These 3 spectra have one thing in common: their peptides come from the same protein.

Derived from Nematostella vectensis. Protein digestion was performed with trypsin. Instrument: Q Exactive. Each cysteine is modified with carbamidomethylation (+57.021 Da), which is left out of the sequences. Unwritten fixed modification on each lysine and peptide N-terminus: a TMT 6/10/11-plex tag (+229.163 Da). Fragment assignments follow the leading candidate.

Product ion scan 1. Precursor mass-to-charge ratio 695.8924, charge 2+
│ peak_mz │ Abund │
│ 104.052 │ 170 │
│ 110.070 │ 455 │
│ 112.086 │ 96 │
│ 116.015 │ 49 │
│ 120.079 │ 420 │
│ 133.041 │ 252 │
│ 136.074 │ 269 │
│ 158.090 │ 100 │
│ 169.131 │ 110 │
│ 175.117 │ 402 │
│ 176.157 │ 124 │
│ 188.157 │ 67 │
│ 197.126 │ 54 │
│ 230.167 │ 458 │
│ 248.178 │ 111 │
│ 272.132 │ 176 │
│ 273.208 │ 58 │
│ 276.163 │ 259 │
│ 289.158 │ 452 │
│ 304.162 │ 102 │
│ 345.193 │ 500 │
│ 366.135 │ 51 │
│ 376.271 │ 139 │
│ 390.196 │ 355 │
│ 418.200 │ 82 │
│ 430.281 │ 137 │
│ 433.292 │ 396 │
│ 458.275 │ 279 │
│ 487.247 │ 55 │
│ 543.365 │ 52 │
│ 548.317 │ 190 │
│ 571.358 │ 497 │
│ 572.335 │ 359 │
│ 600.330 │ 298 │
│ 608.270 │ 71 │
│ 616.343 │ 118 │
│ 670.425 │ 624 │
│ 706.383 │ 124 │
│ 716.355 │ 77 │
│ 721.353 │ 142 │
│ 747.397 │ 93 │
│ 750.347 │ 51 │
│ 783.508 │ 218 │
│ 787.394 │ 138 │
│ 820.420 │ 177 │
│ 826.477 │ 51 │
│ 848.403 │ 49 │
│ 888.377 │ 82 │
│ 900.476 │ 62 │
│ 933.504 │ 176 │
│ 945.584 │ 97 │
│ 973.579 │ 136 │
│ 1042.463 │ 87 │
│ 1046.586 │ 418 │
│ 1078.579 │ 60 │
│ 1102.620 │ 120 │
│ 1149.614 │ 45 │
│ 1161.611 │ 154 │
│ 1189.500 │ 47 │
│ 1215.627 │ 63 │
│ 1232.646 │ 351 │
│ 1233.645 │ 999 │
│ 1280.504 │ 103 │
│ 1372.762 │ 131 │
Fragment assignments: R-NH3 immonium (112.09), y1-NH3 (158.09), y1 (175.12), intact tag (230.17), y2-NH3 (272.13), y2 (289.16), b1 (345.19), y3 (418.20), a2 (430.28), b2 (458.28), a3 (543.37), b3 (571.36), y4 (608.27), b4 (670.43), y5 (721.35), b5 (783.51), y6 (820.42), y7 (933.50), a6 (945.58), b6 (973.58), y8 (1046.59), b7 (1102.62)
Peptide: DLLVLW(kyn)ENR (prob. 90%)

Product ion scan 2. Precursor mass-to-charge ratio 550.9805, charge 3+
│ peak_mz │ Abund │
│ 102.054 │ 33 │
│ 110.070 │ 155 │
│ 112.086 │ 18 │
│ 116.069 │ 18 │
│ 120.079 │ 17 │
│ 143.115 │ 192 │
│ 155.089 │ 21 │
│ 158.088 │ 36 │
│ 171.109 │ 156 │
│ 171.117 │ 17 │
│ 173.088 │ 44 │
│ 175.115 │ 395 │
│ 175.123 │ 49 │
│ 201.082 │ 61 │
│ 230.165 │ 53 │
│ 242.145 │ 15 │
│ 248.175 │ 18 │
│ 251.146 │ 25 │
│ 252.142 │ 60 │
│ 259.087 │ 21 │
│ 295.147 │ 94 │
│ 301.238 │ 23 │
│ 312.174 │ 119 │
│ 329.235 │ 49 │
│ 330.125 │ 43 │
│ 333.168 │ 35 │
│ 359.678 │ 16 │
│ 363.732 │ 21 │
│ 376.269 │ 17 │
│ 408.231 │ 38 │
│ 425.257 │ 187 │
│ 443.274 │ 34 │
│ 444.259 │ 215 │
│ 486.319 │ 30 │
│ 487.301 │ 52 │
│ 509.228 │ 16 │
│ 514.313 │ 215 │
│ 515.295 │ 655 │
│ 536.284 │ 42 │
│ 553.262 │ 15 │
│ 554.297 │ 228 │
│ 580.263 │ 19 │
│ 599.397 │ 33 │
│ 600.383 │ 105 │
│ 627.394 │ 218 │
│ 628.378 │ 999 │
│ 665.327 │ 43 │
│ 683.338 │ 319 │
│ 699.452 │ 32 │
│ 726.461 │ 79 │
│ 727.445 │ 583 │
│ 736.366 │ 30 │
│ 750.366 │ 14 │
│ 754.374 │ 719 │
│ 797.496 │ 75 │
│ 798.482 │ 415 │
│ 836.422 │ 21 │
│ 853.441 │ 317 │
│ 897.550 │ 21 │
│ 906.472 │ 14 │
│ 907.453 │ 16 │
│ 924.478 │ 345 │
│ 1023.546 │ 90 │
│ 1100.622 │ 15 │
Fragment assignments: E immonium (102.05), H immonium (110.07), R-NH3 immonium (112.09), int(VA-CO) (143.12), y1-NH3 (158.09), int(VA) (171.11), int(AE-CO) (173.09), y1 (175.12), int(AE) (201.08), intact tag (230.17), int(AVA) (242.15), int(LH) (251.15), int(EE) (259.09), y2-NH3 (295.15), a1 (301.24), y2 (312.17), b1 (329.24), int(AEE) (330.13), y5-H2O^2 (333.17), y3-NH3 (408.23), y3 (425.26), b2 (444.26), a3 (487.30), int(EELH) (509.23), b3 (515.30), y4-H2O (536.28), y4 (554.30), a4 (600.38), b4 (628.38), y5-H2O (665.33), y5 (683.34), a5 (699.45), b5 (727.45), y6-H2O (736.37), y6 (754.37), b6 (798.48), y7-NH3 (836.42), y7 (853.44), b7 (897.55), y8-H2O (906.47), y8-NH3 (907.45), y8 (924.48), y9 (1023.55)
Peptide: VN(deam)AIVAVAEELHR (prob. 99%)

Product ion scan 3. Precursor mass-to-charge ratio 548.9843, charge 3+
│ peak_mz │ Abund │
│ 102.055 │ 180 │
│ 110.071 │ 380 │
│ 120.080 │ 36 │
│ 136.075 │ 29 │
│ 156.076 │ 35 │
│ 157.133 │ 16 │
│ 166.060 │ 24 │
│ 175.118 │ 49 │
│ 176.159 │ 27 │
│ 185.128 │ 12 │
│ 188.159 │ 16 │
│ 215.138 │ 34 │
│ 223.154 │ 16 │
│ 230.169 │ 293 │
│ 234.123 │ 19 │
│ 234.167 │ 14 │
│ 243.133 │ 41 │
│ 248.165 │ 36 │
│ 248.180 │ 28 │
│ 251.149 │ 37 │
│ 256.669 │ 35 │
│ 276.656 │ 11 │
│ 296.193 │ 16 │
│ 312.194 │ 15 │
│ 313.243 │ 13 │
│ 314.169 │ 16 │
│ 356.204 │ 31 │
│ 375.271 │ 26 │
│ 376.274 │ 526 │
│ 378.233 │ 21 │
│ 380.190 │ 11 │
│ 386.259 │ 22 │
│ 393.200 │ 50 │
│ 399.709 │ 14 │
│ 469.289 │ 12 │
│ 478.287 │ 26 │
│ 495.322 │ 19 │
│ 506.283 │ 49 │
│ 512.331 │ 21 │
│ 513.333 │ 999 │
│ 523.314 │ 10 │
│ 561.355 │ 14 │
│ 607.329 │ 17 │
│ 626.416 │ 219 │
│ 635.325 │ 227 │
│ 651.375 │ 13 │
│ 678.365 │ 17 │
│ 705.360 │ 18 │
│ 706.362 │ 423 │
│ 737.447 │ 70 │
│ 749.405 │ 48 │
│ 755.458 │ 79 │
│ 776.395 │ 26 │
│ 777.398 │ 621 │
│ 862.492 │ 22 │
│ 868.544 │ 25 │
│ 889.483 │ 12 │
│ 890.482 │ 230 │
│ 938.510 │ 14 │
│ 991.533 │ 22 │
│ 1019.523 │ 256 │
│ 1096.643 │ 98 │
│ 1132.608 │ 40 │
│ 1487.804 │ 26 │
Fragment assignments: E immonium (102.06), H immonium (110.07), int(AL-CO) (157.13), int(AL) (185.13), int(LE-CO) (215.14), int(LH-CO) (223.15), intact tag (230.17), int(LE) (243.13), int(LH) (251.15), int(LEA) (314.17), y1 (376.27), y4^2 (378.23), int(ELH) (380.19), b1 (393.20), a2 (478.29), y2-H2O (495.32), b2 (506.28), y2 (513.33), a3 (607.33), y3 (626.42), b3 (635.33), a4 (678.37), b4 (706.36), y4-H2O (737.45), a5 (749.41), y4 (755.46), b5 (777.40), a6 (862.49), y5 (868.54), b6 (890.48), a7 (991.53), b7 (1019.52), b8 (1132.61)
Peptide: M(diox)LEAALELHK (prob. 90%)

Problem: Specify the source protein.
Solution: Spectrin beta chain (NEMVEDRAFT_v1g165235, A7S1C0).